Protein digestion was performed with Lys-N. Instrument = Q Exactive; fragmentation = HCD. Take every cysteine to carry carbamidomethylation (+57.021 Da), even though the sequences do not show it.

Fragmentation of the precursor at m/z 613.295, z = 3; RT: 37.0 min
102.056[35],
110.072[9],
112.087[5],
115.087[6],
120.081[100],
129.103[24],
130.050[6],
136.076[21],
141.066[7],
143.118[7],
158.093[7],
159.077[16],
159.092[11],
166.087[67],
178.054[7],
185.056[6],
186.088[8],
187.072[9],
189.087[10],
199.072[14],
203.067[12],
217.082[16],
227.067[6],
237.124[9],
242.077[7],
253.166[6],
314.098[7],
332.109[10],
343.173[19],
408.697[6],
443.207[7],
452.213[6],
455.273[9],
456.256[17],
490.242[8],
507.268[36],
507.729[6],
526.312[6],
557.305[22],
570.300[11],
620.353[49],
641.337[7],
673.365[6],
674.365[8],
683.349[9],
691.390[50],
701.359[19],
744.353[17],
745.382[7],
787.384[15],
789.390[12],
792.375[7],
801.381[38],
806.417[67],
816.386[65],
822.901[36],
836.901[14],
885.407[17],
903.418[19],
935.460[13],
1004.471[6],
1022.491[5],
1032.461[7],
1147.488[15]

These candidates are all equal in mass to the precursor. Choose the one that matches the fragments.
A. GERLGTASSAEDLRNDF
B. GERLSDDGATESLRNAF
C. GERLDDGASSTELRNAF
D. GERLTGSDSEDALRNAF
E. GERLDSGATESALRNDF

Answer: D (GERLTGSDSEDALRNAF). Matched b and y fragment ions: 5 for A, 10 for B, 10 for C, 22 for D and 5 for E.

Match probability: 0.99
Assignments: [(120.081, "F immonium"), (166.087, "y1"), (806.417, "y7"), (816.386, "b8"), (691.390, "y6"), (620.353, "y5"), (801.381, "b15^2"), (507.268, "y4"), (102.056, "E immonium"), (557.305, "b5"), (903.418, "b9"), (701.359, "b7"), (343.173, "b3"), (885.407, "b9-18"), (744.353, "b14^2"), (456.256, "b4"), (217.082, "int. SE"), (159.077, "a2"), (1147.488, "b11"), (836.901, "b16^2"), (199.072, "int. SE-18"), (935.460, "y8"), (789.390, "y7-17"), (203.067, "int. SD"), (189.087, "int. SE-28"), (332.109, "int. DSE"), (187.072, "b2"), (455.273, "int. ALRN"), (683.349, "b7-18"), (237.124, "y2"), (674.365, "y6-17"), (186.088, "int. NA"), (490.242, "y4-17"), (158.093, "int. NA-28"), (443.207, "b9-18^2"), (314.098, "int. DSE-18"), (1032.461, "b10"), (792.375, "b15-18^2"), (408.697, "b8^2"), (452.213, "b9^2"), (673.365, "a7"), (185.056, "int. SD-18"), (507.729, "b10-18^2"), (1004.471, "a10"), (112.087, "R-17 immonium"), (1022.491, "y9")]